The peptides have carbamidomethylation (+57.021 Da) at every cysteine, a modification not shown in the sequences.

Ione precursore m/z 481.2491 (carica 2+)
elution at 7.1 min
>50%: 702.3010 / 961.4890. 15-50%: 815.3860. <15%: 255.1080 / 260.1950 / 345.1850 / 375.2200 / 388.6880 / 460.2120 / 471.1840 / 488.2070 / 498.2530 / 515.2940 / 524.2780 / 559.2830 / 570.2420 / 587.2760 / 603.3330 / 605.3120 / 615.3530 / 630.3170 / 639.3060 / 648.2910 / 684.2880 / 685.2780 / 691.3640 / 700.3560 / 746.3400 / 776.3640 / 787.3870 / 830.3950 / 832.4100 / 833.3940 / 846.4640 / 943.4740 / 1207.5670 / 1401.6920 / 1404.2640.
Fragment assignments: y2 +LK (260.1950), y3 +D (375.2200), y5 +EV (603.3330), y7 +RS (846.4640), b4 (488.2070), b5 +V (587.2760), b6 +D (702.3010), b7 +L (815.3860), b2-17 (255.1080), b4-17 (471.1840), b6-18 (684.2880), b6-17 (685.2780), a4 (460.2120), a5 (559.2830), a7 (787.3870), parent (961.4890)
Proposed sequence: DRSEVDLK (99%)
Chemical formula: C39H68N12O16 | Theoretical neutral mass: 960.4876 Da | Error: -4.1 ppm | Explained intensity: 78% | Cleavages seen: 6 of 7

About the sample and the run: Proteins were digested with trypsin. Measured on timsTOF Pro.